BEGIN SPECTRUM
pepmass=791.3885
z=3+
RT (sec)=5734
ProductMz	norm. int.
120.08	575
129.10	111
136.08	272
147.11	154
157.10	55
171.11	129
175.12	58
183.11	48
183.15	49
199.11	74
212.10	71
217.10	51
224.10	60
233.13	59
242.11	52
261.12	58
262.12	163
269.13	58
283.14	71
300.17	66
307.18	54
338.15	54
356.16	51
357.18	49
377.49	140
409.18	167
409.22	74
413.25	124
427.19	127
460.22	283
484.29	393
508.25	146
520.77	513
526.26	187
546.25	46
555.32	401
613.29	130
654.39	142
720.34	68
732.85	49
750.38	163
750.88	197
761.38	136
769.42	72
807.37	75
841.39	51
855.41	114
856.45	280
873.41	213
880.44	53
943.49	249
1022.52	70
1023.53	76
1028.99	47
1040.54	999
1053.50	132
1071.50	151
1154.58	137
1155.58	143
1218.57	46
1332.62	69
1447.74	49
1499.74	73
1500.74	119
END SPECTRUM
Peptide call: GGPGSAVSPYPTFNPSSDVAALH(+15.99)K (prob. 75%)
Marked peaks: imm F at 120.08, y1-H2O at 129.10, imm Y at 136.08, y1 at 147.11, int AV at 171.11, int PT at 199.11, b3 at 212.10, int PGS-H2O at 224.10, int PY-CO at 233.13, int PGS at 242.11, int PY at 261.12, int FN at 262.12, b4 at 269.13, y2-NH3 at 283.14, y2 at 300.17, b5-H2O at 338.15, b5 at 356.16, int DVAA at 357.18, b6-H2O at 409.18, int AALH(+15.99) at 409.22, y3 at 413.25, b6 at 427.19, int PTFN at 460.22, y4 at 484.29, b7-H2O at 508.25, y10++ at 520.77, b7 at 526.26, y5 at 555.32, b8 at 613.29, y6 at 654.39, int PYPTFN at 720.34, y14++ at 750.38, y14++ 13C at 750.88, y7 at 769.42, b10-H2O at 855.41, y8 at 856.45, b10 at 873.41, y16++ at 880.44, y9 at 943.49, y10-H2O at 1022.52, y10-H2O 13C at 1023.53, y10 at 1040.54, b12-H2O at 1053.50, b12 at 1071.50, y11 at 1154.58, y11 13C at 1155.58, b13 at 1218.57, b14 at 1332.62, y14 at 1499.74, y14 13C at 1500.74

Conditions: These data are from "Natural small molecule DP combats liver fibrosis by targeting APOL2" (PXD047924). Source organism: Homo sapiens. The sample: strain: LX-2; material: hepatic stellate cell lysate (in vitro labeling); comparison: 10 µM DP-PT probe versus no-probe control. The enzyme used for digestion was trypsin. Peptides were fragmented with HCD and the spectra were recorded on Q Exactive.